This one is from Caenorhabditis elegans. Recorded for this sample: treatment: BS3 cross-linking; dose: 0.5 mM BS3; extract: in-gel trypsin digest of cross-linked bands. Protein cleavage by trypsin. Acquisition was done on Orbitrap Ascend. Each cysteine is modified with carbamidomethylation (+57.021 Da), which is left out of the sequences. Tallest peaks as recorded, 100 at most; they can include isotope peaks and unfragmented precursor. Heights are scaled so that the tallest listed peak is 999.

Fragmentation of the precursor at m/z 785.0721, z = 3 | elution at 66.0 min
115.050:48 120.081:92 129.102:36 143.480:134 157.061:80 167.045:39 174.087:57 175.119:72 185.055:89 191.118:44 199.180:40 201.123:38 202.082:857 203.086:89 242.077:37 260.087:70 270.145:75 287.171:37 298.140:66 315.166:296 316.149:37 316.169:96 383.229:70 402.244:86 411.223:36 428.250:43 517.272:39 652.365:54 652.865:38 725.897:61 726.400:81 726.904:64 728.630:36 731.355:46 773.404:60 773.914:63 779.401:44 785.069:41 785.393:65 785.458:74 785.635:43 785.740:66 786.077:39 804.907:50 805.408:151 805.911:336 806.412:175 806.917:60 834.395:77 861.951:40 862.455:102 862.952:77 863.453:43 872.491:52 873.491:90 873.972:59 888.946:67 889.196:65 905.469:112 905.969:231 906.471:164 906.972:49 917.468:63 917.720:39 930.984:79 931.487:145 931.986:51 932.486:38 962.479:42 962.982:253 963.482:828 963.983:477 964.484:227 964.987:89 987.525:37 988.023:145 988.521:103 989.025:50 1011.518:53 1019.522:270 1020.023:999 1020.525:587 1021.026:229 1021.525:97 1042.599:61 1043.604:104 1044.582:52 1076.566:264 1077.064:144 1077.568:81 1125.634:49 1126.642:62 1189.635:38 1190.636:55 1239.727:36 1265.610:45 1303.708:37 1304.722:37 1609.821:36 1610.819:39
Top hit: SNILDSICFIM(+15.99)GIN(+0.98)KLDNIR
Confidence in the match: strong, 85%
Could also be: anything else, very weak, 15%
Calculated mass: 2352.1818 Da; Error: +5.4 ppm; Explained intensity: 75%; Backbone bonds with an ion: 14 of 19; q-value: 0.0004; Source protein: Mitotic chromosome and X-chromosome-associated protein mix-1 (mix-1, Q09591); Species: Caenorhabditis elegans
Identified fragments: 120.08 [immonium F], 174.09 [a2+], 175.12 [y1+], 185.06 [b2-NH3+], 201.12 [internal SI], 202.08 [b2+], 203.09 [b2+ 13C], 287.17 [a3+], 298.14 [b3-NH3+], 315.17 [b3+], 316.17 [b3+ 13C], 402.24 [y3+], 411.22 [b4-NH3+], 428.25 [b4+], 517.27 [y4+], 652.37 [y11++], 652.87 [y11++ 13C], 725.90 [y12++], 726.40 [y12++ 13C], 726.90 [y12++ 13C2], 773.91 [y13-CH4SO++], 779.40 [precursor-NH3+++], 785.07 [precursor+++], 805.91 [y13++], 806.41 [y13++ 13C], 806.92 [y13++ 13C2], 862.46 [y14++], 862.95 [y14++ 13C], 863.45 [y14++ 13C2], 873.49 [y7+], 873.97 [y15-CH4SO++], 905.97 [y15++], 906.47 [y15++ 13C], 906.97 [y15++ 13C2], 931.49 [y16-CH4SO++], 931.99 [y16-CH4SO++ 13C], 932.49 [y16-CH4SO++ 13C2], 963.48 [y16++], 963.98 [y16++ 13C], 964.48 [y16++ 13C2], 964.99 [y16++ 13C3], 988.02 [y17-CH4SO++], 988.52 [y17-CH4SO++ 13C], 989.03 [y17-CH4SO++ 13C2], 1011.52 [y17-NH3++], 1020.02 [y17++], 1020.53 [y17++ 13C], 1021.03 [y17++ 13C2], 1021.53 [y17++ 13C3], 1043.60 [y9+], 1076.57 [y18++], 1077.06 [y18++ 13C], 1077.57 [y18++ 13C2], 1190.64 [y10+], 1303.71 [y11+], 1304.72 [y11+ 13C], 1610.82 [y13+]